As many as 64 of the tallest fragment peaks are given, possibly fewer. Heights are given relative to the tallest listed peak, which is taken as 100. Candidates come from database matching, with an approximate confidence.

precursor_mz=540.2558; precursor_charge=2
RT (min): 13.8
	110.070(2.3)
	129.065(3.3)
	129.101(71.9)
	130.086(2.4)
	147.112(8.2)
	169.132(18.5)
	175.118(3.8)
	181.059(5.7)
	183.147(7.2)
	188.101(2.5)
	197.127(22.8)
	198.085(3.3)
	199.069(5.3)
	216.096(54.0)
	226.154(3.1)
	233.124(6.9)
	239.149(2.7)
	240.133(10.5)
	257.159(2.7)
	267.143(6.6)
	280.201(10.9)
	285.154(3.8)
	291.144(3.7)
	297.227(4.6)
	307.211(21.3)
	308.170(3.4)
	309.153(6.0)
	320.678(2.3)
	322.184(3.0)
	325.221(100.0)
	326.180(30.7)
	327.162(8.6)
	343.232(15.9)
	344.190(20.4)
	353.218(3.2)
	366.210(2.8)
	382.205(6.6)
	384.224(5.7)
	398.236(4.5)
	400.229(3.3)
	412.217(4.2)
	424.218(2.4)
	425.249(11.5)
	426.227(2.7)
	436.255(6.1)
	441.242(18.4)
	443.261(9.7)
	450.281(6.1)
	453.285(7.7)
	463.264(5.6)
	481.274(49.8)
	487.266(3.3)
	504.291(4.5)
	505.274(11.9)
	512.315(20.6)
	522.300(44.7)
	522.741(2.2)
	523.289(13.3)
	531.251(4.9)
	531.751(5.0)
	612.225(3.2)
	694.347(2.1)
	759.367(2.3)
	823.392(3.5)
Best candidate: QQEEDFRK
Probability: 0.90
PTMs: none | Elemental formula: C45H70N14O17 | Mass error: -6.7 ppm | Bond coverage: 4 of 7 | Protein match: Hyaluronan mediated motility receptor (HMMR, O75330) | Taxon: Homo sapiens | Order not fixed by the main ion series: E4-D5, F6-R7
Fragment assignments: 129.101 = y1-H2O | 130.086 = y1-NH3 | 147.112 = y1 | 450.281 = y3 | 531.251 = precursor-H2O++ | 531.751 = precursor-NH3++ | 612.225 = b5-H2O | 694.347 = y5 | 823.392 = y6

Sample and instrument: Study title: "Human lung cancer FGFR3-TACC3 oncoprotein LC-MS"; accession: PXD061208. Material from Homo sapiens was analysed. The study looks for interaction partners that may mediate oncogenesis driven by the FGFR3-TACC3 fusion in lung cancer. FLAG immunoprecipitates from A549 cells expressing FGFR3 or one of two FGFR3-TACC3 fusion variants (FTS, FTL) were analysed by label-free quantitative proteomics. Enzyme used for proteolysis: trypsin. Acquisition: HCD on Orbitrap Exploris 480.